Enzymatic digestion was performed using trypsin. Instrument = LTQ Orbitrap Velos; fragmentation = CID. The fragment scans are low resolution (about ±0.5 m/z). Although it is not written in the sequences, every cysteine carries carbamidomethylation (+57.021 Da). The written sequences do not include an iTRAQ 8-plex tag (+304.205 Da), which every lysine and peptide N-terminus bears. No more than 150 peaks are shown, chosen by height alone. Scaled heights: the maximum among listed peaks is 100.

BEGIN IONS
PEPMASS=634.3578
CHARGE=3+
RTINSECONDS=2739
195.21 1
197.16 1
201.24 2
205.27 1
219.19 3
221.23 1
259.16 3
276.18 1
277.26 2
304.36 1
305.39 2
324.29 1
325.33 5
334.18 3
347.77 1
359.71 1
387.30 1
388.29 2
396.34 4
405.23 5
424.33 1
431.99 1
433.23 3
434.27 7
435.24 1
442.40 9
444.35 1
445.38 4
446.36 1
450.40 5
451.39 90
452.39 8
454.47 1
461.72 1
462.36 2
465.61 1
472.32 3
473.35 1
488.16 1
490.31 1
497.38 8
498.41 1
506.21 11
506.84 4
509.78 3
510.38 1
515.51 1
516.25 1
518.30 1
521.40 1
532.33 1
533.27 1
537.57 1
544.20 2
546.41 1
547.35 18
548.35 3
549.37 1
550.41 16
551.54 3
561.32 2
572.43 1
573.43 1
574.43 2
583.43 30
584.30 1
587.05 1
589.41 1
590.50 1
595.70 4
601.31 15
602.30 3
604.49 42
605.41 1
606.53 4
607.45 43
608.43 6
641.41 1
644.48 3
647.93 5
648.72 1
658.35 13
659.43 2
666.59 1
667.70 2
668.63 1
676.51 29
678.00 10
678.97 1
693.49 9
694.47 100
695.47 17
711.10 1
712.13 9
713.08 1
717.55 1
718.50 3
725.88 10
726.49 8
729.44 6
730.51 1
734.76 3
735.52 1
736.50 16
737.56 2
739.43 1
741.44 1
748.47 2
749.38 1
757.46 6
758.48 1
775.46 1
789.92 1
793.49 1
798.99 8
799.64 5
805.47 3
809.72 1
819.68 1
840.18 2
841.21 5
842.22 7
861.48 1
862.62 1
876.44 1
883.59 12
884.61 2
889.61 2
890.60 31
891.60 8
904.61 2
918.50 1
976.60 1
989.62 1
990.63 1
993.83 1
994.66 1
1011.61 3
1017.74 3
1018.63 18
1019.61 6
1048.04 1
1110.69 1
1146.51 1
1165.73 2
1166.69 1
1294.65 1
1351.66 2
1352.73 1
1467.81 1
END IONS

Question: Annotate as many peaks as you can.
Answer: 694.47 [b3], 451.39 [y1], 607.45 [y3], 604.49 [y8^2], 890.60 [b5], 583.43 [b7^2], 676.51 [b9^2 or b3-18], 547.35 [b2], 1018.63 [b6], 695.47 [b3 iso1], 550.41 [y2], 736.50 [y4], 883.59 [y5], 506.21 [y6^2], 678.00 [y9^2], 442.40 [y5^2], 891.60 [b5 iso1], 452.39 [y1 iso1], 497.38 [y6-18^2], 434.27 [b1], 608.43 [y3 iso1], 1019.61 [b6 iso1], 647.93 [b8^2], 551.54 [y2 iso1], 509.78 [b6^2], 1011.61 [y6], 718.50 [y4-18], 548.35 [b2 iso1], 734.76 [y10^2], 737.56 [y4 iso1], 574.43 [b7-18^2], 884.61 [y5 iso1], 435.24 [b1 iso1]

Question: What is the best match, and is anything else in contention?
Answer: ELFPVQM(ox)EGVK (very strong)

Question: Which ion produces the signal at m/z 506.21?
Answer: What appears at m/z 506.21 is y6^2, namely the last 6 residues (QMEGVK), charge 2+.

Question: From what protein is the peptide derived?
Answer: Mitochondrial import receptor subunit TOM40 homolog (Tomm40, Q75Q40, Rattus norvegicus), residues 92 to 102.

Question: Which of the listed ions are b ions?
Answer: b1, b2, b3, b5, b6, b7 and b8.